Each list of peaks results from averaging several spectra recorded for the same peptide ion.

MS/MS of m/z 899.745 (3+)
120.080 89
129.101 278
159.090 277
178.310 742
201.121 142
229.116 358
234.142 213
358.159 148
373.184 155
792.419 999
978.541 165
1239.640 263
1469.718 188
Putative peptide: IDEWM(ox)M(ox)NYLTEFDGKPFQSVSK (highly likely, 90%)
Modified residues: oxidation on M5 and oxidation on M6 | Monoisotopic mass: 2696.2138 Da | Intensity explained: 77% | Protein: Chaperone protein HtpG (htpG, P0A6Z3) | Protein's organism: Escherichia coli
What each peak is: 234.14 y2, 792.42 y7, 1239.64 y11, 1469.72 y13, 229.12 b2, 358.16 b3, 129.10 y1-H2O, 201.12 a2, 373.18 int. PFQ, 120.08 immonium F, 159.09 immonium W

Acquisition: Taxonomy: Escherichia coli. Tandem mass spectra were obtained by HCD.